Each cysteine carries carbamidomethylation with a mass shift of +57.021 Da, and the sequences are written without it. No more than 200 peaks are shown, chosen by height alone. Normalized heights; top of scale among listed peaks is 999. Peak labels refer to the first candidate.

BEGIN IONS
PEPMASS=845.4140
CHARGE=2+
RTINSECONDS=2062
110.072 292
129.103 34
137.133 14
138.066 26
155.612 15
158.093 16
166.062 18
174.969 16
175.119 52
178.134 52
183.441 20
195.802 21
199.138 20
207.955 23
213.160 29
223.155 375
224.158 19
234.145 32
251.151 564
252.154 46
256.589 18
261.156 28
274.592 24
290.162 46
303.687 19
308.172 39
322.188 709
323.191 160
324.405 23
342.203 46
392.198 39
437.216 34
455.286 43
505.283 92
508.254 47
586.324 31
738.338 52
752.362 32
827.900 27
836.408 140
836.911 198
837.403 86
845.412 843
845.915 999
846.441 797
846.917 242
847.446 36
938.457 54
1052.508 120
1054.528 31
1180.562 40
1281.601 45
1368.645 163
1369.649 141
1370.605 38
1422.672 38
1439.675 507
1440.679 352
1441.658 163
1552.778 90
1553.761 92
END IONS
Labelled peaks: 845.915: prec++ M+1 | 845.412: prec++ | 322.188: y2 | 251.151: b2 | 1439.675: y13 | 223.155: a2 | 1440.679: y13 M+1 | 110.072: H immonium | 836.911: prec-NH3++ | 1368.645: b13 | 323.191: y2 M+1 | 1369.649: b13 M+1 | 836.408: prec-H2O++ | 1052.508: y9 | 1552.778: y14 | 938.457: y8 | 738.338: y6 | 175.119: y1 | 508.254: y4 | 290.162: b3-H2O | 252.154: b2 M+1 | 1281.601: y11 | 1180.562: y10 | 308.172: b3 | 1422.672: y13-NH3 | 437.216: y3 | 752.362: b7 | 224.158: a2 M+1 | 158.093: y1-NH3
Rank 1: HLGTTQNSLTEADFR - 99%
Elemental formula: C71H112N22O26 | Matched intensity: 74% | Backbone bonds with an ion: 12 of 14 | Protein: Vacuolar protein sorting-associated protein 4B (VPS4B, O75351)

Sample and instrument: The sample is from Homo sapiens. Fragmentation was done with HCD.